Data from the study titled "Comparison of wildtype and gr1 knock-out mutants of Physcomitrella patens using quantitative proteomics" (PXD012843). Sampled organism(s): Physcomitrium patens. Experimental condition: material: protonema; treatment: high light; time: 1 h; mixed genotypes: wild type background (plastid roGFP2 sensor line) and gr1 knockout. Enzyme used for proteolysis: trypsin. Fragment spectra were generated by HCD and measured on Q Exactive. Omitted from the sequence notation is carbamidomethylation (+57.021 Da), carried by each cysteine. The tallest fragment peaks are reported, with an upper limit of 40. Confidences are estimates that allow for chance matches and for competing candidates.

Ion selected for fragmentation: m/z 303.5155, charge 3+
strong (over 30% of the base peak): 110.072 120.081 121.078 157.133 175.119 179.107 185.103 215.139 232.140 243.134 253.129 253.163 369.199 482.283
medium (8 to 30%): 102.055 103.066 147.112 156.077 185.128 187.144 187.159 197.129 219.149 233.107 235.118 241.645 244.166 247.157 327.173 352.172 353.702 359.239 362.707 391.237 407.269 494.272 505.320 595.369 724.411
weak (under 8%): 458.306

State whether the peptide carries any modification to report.
None to report.

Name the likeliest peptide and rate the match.
ALELIHGR (prob. 0.99)

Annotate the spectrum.
175.119 [y1 +R]; 232.140 [y2 +G]; 369.199 [y3 +H]; 185.103 [y3^2]; 482.283 [y4 +I]; 241.645 [y4^2]; 595.369 [y5 +L]; 724.411 [y6 +E]; 362.707 [y6^2]; 185.128 [b2 +AL]; 352.172 [y3-17]; 353.702 [y6-18^2]; 157.133 [a2]; 215.139 [int. LE-28]; 243.134 [int. LE]; 102.055 [imm(E)]; 110.072 [imm(H)]

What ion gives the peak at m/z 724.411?
The signal at m/z 724.411 is annotated y6: the last 6 residues (ELIHGR), charge 1+.

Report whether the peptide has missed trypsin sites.
No missed sites.